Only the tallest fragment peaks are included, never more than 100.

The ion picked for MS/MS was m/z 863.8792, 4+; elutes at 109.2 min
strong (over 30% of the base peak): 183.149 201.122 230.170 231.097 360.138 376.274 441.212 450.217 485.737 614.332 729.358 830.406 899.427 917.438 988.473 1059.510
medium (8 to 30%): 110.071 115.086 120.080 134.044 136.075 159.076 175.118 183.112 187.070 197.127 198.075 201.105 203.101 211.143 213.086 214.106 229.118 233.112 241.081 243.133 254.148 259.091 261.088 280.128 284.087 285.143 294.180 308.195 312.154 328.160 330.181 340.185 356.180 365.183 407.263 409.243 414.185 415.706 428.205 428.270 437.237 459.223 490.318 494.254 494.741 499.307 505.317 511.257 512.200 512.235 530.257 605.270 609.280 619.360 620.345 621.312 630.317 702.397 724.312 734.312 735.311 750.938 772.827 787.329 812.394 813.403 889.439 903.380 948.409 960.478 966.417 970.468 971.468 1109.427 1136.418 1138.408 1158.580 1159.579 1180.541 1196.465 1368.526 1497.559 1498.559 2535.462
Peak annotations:
- y1, 134.044
- y2, 233.112
- y8, 966.417
- y10, 1196.465
- y12, 1368.526
- y13, 1497.559
- b2, 428.270
- b3, 499.307
- b4, 614.332
- b5, 729.358
- b6, 830.406
- b7, 917.438
- b8, 988.473
- b9, 1059.510
- b10, 1158.580
- y8-H2O, 948.409
- b6-H2O, 812.394
- b7-H2O, 899.427
- b8-H2O, 970.468
- a7, 889.439
- a8, 960.478
- int PPL, 308.195
- int PLE, 340.185
- int TEE, 360.138
- int PPLE, 437.237
- int PLEGD, 512.235
- tag ion, 230.170
- b6-H2O iso1, 813.403
- b10 iso1, 1159.579
- y13 iso1, 1498.559
Leading candidate: (tmt)-PTADDTSAAVTEEMPPLEGDDDTSRMEEVD
Assignment confidence: secure
Competing matches: none in contention
Modified residues: a TMT 6/10/11-plex tag on the N-terminus; Mass error: -2.7 ppm; Matched intensity: 41%; Bond coverage: 15 of 29; Protein match: Heat shock protein HSP 90-alpha (HSP90AA1, P07900); Position in protein: 703-732; Organism: Homo sapiens; Termini: one end was not made by the enzyme; Order not fixed by the main ion series: P1-T2, T11-L17, G19-D20, T23-E28

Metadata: Source organism: Homo sapiens. Enzyme: trypsin. Instrument: Q Exactive.